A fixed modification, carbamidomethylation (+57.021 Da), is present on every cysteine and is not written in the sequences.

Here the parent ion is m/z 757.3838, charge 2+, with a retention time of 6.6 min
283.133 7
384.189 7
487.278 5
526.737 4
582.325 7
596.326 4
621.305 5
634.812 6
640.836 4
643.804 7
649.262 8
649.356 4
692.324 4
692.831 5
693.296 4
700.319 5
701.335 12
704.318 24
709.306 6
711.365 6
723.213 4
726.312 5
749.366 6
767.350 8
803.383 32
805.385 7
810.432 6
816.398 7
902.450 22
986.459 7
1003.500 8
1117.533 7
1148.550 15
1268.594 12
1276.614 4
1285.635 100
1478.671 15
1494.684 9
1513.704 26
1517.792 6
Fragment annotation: 704.318 y6+, 803.383 y7+ +V, 902.450 y8+ +V, 1003.500 y9+ +T, 1117.533 y10+ +N, 1285.635 y12+ +PA, 711.365 b7+, 810.432 b8+ +V, 1268.594 y12-NH3+, 634.812 y12-NH3++, 692.324 y13-NH3++, 582.325 internal PANTVV, 692.831 y13-NH3++ isotope
Putative IDs: {"IDPANTVVQNDAEK": 0.90}
Modifications: none; Chemical formula: C63H104N18O25; Calculated mass: 1512.7420 Da; Precursor mass error: +7.3 ppm; Cleavages seen: 6 of 13; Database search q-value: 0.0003; From protein: Dynein axonemal assembly factor 4 (Dnaaf4, Q8R368); Position in protein: 393-406; Observed mass: 1512.753 Da

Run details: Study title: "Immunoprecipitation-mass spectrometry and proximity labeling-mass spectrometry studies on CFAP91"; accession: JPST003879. The biological source of the sample is Mus musculus. Conditions of this sample: method: nanoLC-MS/MS, timsTOF Pro. The digest was prepared with trypsin.